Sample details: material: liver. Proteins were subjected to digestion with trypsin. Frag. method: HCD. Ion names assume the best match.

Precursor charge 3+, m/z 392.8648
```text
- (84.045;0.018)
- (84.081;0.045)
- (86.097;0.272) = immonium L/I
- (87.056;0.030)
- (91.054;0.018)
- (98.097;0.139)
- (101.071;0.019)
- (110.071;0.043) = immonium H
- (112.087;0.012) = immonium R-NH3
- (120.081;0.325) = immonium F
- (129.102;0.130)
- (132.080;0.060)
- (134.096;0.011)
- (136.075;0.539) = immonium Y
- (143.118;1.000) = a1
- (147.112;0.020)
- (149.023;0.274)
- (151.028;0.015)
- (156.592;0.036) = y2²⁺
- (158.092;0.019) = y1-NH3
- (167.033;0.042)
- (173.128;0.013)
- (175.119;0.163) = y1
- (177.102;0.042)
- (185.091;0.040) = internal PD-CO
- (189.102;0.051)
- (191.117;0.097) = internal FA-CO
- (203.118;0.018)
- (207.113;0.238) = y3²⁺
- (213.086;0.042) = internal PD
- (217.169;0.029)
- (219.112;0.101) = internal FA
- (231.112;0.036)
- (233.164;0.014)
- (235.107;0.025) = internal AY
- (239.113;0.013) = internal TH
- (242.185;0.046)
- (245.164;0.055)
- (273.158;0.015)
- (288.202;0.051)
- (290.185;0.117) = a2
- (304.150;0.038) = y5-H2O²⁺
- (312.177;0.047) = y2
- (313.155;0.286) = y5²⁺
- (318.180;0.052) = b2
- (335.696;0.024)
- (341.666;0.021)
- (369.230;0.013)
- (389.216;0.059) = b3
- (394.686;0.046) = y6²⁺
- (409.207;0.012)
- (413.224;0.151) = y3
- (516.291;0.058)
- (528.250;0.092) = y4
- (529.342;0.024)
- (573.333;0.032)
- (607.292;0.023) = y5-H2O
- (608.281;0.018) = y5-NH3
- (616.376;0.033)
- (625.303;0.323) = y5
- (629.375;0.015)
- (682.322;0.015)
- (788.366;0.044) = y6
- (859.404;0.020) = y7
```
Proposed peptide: (cam)-LFAYPDTHR (0.70)
Observed mass: 1175.573 Da